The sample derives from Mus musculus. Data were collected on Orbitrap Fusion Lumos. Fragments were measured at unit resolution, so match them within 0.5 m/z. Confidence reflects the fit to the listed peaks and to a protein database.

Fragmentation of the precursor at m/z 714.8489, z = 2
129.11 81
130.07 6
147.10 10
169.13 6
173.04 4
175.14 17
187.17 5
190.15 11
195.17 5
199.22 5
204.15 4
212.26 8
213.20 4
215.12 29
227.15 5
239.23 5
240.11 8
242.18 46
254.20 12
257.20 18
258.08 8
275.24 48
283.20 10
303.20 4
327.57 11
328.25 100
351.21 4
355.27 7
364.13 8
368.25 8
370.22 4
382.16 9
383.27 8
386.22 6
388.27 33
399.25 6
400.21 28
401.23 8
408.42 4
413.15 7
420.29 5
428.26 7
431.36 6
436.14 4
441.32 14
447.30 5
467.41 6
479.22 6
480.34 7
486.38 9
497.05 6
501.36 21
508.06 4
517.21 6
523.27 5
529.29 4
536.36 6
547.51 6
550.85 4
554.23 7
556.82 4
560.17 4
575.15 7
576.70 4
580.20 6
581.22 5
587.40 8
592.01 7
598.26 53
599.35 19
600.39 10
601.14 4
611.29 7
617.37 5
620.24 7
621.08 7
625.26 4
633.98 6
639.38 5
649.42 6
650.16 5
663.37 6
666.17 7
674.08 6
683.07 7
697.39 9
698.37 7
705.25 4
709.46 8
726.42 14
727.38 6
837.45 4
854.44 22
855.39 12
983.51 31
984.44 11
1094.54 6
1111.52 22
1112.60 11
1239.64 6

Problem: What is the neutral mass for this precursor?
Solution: 1427.683 Da [(m/z − 1.00728) × 2].

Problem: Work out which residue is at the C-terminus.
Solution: Arginine, i.e. R.

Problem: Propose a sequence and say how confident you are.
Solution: [+42.0106]-M[+15.9949]KQEQQPTPGAR [95%]

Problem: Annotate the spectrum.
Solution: y1 (175.14); b1 (190.15); y3 (303.20); y4-H2O (382.16); y4 (400.21); y4 M+1 (401.23); b3-H2O (428.26); y5 (501.36); y6 (598.26); y6 M+1 (599.35); y7-NH3 (709.46); y7 (726.42); y7 M+1 (727.38); y8-NH3 (837.45); y8 (854.44); y8 M+1 (855.39); y9 (983.51); y9 M+1 (984.44); y10-NH3 (1094.54); y10 (1111.52); y10 M+1 (1112.60); y11 (1239.64)

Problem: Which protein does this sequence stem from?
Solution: Inactive dipeptidyl peptidase 10 (Dpp10, Q6NXK7), residues 1 to 12.

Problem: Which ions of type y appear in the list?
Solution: y1, y3, y4, y5, y6, y7, y8, y9, y10 and y11.

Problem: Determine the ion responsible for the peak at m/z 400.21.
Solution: m/z 400.21: y4, the last 4 residues (PGAR), charge 1+.